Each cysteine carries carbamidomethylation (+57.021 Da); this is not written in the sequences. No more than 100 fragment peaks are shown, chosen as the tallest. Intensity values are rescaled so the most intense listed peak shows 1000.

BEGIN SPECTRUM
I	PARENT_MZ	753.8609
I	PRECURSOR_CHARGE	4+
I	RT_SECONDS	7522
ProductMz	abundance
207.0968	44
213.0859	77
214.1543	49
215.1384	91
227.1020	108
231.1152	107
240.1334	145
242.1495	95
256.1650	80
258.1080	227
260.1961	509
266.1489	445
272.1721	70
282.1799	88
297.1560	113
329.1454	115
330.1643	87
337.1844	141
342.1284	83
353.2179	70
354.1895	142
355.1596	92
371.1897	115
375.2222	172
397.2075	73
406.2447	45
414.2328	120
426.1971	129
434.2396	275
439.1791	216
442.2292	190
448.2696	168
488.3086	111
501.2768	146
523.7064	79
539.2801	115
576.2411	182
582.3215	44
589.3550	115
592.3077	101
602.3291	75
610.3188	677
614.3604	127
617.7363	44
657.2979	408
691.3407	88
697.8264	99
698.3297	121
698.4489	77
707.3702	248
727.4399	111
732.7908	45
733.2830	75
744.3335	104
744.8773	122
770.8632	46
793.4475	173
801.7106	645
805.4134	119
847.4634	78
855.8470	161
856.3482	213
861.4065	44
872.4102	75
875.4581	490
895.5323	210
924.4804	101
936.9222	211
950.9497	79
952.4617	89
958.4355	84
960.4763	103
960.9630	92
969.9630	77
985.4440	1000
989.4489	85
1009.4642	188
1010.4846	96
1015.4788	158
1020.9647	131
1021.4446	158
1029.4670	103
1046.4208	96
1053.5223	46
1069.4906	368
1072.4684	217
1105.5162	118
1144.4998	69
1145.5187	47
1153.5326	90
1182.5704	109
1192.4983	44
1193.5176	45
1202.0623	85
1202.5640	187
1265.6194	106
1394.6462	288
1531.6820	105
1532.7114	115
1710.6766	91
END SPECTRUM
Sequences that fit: {"ALAGEPAPPAPAPPEDHPDEEMGFTIDIK": "near certain, 99%"}
Modifications: none; Calculated monoisotopic mass: 3011.4223 Da; Precursor mass error: -2.6 ppm; Backbone bonds with an ion: 18 of 28; From protein: Paraspeckle component 1 (PSPC1, Q8WXF1); Protein positions: 40-68; Organism: Homo sapiens; Observed mass: 3011.414 Da; Residues whose order the peaks leave open: A1-A3, G4-E5, P9-A10, P14-H17, P18-D19, G23-F24, I28-K29
Peak identities:
213.0859 PD internal
215.1384 TI internal
227.1020 EP internal
240.1334 APA internal
242.1495 LAG internal
256.1650 b3
258.1080 AGE internal
260.1961 y2
266.1489 PAP internal
330.1643 TID internal
337.1844 APPA internal
342.1284 PED internal
355.1596 AGEP internal
371.1897 LAGE internal
375.2222 y3
414.2328 a5
434.2396 PAPPA internal
439.1791 PPED internal
442.2292 b5
488.3086 y4
539.2801 b6
576.2411 PPEDH internal
582.3215 a7
589.3550 y5
592.3077 b7-H2O
610.3188 b7
657.2979 y17 3+
697.8264 y12 2+
698.3297 y12 2+ 13C
707.3702 b8
793.4475 y7
801.7106 y22 3+
847.4634 a10
875.4581 b10
924.4804 y8
936.9222 y16 2+
985.4440 y17 2+
1020.9647 y18 2+
1053.5223 y9
1069.4906 y19 2+
1153.5326 y21 2+
1182.5704 y10
1202.0623 y22 2+
1202.5640 y22 2+ 13C
1394.6462 y12

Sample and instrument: Biological source: Homo sapiens. Experimental condition: strain: K562; treatment: none (nuclear proteome); extract: nuclear extract, FASP digest; method: label-free, SAX fractionation; fraction: SAX pH 3. Fragmented by HCD.